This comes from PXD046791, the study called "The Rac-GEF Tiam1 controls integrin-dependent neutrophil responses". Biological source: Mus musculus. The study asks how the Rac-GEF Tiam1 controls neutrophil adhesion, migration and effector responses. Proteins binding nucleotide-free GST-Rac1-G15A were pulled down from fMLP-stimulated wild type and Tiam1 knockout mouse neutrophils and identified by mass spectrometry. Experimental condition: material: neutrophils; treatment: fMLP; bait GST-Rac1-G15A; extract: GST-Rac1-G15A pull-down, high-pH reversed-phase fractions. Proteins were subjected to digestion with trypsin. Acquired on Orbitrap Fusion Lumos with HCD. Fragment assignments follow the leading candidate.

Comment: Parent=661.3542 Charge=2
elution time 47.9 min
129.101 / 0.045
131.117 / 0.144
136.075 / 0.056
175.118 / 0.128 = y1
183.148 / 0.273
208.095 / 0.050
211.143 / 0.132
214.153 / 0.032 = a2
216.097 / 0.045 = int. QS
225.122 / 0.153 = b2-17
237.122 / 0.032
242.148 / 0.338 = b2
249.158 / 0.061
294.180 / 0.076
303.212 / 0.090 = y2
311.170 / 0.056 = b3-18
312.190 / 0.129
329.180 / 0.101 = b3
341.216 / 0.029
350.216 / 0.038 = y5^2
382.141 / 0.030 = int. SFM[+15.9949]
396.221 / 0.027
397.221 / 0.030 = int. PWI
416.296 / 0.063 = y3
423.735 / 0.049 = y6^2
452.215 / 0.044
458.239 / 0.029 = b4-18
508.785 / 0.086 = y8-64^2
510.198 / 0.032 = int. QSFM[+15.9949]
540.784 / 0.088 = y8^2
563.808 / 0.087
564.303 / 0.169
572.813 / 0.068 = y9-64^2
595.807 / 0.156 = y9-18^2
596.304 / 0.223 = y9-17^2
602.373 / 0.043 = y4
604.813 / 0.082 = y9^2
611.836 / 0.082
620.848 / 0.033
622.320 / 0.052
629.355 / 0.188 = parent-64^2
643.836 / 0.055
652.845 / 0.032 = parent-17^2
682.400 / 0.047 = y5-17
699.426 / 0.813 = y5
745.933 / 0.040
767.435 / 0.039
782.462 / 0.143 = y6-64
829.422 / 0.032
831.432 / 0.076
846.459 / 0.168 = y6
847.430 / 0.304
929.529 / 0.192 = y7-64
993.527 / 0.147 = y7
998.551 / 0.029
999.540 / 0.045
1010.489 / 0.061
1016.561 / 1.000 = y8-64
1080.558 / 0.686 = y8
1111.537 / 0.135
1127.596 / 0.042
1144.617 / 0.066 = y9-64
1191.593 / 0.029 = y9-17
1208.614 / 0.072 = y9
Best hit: IQSFM[+15.9949]PWIKR
Estimated confidence: 99%
Mods: oxidation on M5
Monoisotopic mass: 1320.7013 Da
Intensity explained: 70%
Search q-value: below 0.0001
Precursor neutral mass: 1320.694 Da
Stretches of unproven order: none